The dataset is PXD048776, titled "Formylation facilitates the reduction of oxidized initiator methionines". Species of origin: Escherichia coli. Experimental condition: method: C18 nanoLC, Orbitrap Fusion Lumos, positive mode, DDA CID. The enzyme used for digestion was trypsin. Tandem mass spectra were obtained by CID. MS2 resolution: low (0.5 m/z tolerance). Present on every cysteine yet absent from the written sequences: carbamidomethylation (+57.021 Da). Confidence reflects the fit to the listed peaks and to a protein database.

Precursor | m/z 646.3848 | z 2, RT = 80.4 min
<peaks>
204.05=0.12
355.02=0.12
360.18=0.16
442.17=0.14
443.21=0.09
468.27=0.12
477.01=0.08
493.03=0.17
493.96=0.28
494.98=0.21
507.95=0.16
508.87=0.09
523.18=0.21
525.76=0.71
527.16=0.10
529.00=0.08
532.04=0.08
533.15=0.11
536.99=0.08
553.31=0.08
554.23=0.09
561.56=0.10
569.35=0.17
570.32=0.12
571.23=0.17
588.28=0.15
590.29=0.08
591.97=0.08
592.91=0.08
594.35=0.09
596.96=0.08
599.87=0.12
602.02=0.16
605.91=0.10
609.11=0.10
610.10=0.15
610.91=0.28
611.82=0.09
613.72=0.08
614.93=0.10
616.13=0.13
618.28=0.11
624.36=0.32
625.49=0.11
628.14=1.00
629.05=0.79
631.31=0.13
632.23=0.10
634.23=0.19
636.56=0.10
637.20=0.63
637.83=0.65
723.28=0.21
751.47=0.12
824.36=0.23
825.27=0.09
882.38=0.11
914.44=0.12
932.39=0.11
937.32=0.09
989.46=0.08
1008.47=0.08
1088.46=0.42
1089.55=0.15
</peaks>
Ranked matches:
  AVIALTSIYGVGK - 99%
PTMs: none; Precursor error: +0.2 ppm; Bonds covered: 9 of 12; Protein's organism: Escherichia coli; Specificity: one end was not made by the enzyme; Residues the ladder does not order: V2-I3, S7-I8, G12-K13
Interpreted peaks:
  204.05 y2 +GK
  360.18 y4 +GV
  523.18 y5 +Y
  723.28 y7 +SI
  824.36 y8 +T
  937.32 y9 +L
  1008.47 y10 +A
  610.91 y12 2+ +VI
  355.02 b4
  468.27 b5 +L
  569.35 b6 +T
  932.39 b9 +SIY
  989.46 b10 +G
  1088.46 b11 +V
  751.47 b8-H2O
  914.44 b9-H2O
  637.20 precursor-H2O 2+
  825.27 y8 iso1
  1089.55 b11 iso1